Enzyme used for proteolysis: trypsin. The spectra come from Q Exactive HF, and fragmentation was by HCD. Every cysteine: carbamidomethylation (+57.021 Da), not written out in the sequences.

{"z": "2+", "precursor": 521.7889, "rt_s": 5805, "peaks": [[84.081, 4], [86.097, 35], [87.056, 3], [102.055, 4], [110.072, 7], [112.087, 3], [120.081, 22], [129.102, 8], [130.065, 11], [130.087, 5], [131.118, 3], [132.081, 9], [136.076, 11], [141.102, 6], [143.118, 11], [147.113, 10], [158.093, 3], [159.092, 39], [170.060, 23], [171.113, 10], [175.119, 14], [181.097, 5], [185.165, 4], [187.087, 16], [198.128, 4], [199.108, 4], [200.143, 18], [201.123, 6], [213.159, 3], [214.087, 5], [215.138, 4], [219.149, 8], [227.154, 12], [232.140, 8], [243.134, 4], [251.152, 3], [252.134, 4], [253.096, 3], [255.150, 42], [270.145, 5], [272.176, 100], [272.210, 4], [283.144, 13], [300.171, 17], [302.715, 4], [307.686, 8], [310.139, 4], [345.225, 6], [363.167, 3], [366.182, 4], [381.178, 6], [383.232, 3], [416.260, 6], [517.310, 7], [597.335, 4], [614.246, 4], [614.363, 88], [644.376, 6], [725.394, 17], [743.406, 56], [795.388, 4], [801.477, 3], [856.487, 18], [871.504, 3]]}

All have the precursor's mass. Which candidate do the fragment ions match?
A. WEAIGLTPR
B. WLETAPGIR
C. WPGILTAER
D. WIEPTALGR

D, peptide WIEPTALGR. Count of matched b and y ions: 3 for A, 7 for B, 2 for C and 10 for D.

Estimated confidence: 0.99
Fragment ions: 86.097 -> Imm-L/I | 102.055 -> Imm-E | 112.087 -> Imm-R-NH3 | 143.118 -> int LG-CO | 158.093 -> y1-NH3 | 159.092 -> Imm-W | 171.113 -> int LG | 175.119 -> y1 | 181.097 -> int PT-H2O | 199.108 -> int PT | 215.138 -> int IE-CO | 232.140 -> y2 | 243.134 -> int IE | 252.134 -> int PTA-H2O | 270.145 -> int PTA | 272.176 -> a2 | 300.171 -> b2 | 307.686 -> y6²⁺ | 345.225 -> y3 | 383.232 -> int PTAL | 416.260 -> y4 | 517.310 -> y5 | 597.335 -> y6-NH3 | 614.363 -> y6 | 725.394 -> y7-H2O | 743.406 -> y7 | 856.487 -> y8